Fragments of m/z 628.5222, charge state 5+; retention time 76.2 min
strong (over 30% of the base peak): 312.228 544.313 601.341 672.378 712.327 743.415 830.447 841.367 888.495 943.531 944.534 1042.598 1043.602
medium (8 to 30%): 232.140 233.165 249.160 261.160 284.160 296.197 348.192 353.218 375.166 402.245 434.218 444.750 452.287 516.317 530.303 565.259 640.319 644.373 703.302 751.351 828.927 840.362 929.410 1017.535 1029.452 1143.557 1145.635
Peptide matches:
* FLSPVVPNYDNVHPNYHKEPFQQQLK [probable]
Monoisotopic mass: 3137.5723 Da; Backbone bonds with an ion: 9 of 25; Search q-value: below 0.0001; Protein match: Eukaryotic translation initiation factor 3 subunit L (EIF3L, A0A8C4ETX0); Location: 420-445; Residues whose order the peaks leave open: F1-L2, P4-V5, V6-Y9, D10-H13, P14-H17, K18-E19, P20-F21, Q23-K26
Assigned peaks:
233.165 a2
261.160 b2
348.192 b3
444.750 y7++
516.317 y4
544.313 b5
644.373 y5
828.927 y13++
888.495 y7
1017.535 b9
1145.635 y9
Another precursor seems to contribute: VIVLSAAAQGIGR (2+, m/z 627.88): y2 232.140, b3 312.228, y4 402.245, y5 530.303, y6 601.341, y7 672.378, y8 743.415, y9 830.447, y10 943.531, y11 1042.598

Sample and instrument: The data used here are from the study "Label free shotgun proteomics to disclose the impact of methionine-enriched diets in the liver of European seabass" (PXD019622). In terms of species, the sample is from Dicentrarchus labrax. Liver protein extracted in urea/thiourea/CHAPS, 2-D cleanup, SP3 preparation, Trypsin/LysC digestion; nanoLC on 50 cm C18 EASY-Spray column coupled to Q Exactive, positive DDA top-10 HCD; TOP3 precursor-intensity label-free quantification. Sample details: material: liver; time: 85 days of feeding. The sample was digested using trypsin. The mass spectrometer was Q Exactive.